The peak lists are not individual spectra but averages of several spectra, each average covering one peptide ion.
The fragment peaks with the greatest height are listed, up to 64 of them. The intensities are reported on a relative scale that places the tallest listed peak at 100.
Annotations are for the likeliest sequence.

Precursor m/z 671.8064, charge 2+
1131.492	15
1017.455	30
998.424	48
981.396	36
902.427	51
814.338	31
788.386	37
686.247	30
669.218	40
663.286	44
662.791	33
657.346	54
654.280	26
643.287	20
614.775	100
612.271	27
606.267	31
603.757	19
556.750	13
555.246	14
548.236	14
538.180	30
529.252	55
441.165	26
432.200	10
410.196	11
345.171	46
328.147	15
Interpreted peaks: y3 (345.171); y4 (432.200); y5 (529.252); y6 (657.346); y7 (788.386); y8 (902.427); y9 (1017.455); y10 (1131.492); y11(2+) (614.775); y12(2+) (643.287); b5 (441.165); b7 (686.247); b8 (814.338); b10 (998.424); b11(2+) (548.236); b12(2+) (612.271); y3-17 (328.147); y11-17(2+) (606.267); b6-17 (538.180); b7-17 (669.218); b10-17 (981.396); b12-17(2+) (603.757); precursor-18(2+) (662.791); precursor-17(2+) (663.286); int(PSPQ) (410.196)
Ranked matches:
#1 GGPNDNMKPSPQT | 99%
Share of listed intensity explained: 94% | Bonds covered: 12 of 12 | Order not shown by the fragments: none

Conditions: The sample was obtained from Zea mays. Ions fragmented via CID.